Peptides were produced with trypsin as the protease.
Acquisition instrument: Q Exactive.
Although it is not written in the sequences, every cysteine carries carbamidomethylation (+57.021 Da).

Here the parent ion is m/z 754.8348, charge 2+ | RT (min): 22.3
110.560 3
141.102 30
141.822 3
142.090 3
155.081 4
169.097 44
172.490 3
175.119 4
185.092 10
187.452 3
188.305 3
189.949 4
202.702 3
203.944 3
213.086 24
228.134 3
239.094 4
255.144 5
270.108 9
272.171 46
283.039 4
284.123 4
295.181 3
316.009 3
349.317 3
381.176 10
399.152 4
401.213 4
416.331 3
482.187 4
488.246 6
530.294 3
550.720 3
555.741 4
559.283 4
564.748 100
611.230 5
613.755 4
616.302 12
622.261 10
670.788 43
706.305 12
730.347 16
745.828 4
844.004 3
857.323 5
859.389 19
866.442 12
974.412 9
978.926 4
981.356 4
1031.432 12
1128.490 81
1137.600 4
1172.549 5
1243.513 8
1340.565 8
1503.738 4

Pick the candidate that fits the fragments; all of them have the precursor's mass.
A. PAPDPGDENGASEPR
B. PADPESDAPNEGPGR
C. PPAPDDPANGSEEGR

Which one? A, PAPDPGDENGASEPR.

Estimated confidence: near certain
Peak assignments:
| m/z | ion |
|---|---|
| 141.10 | a2 |
| 155.08 | int. PG |
| 169.10 | b2 |
| 175.12 | y1 |
| 185.09 | int. PD-CO |
| 213.09 | int. PD |
| 255.14 | y2-NH3 |
| 270.11 | int. DPG |
| 272.17 | y2 |
| 284.12 | int. APD |
| 381.18 | b4 |
| 399.15 | int. PGDE |
| 401.21 | y3 |
| 482.19 | int. PDPGD |
| 488.25 | y4 |
| 555.74 | y11-H2O^2+ |
| 559.28 | y5 |
| 564.75 | y11^2+ |
| 611.23 | int. PDPGDE |
| 616.30 | y6 |
| 622.26 | y12^2+ |
| 670.79 | y13^2+ |
| 706.31 | y14^2+ |
| 730.35 | y7 |
| 745.83 | p-H2O^2+ |
| 859.39 | y8 |
| 974.41 | y9 |
| 1031.43 | y10 |
| 1128.49 | y11 |
| 1243.51 | y12 |
| 1340.57 | y13 |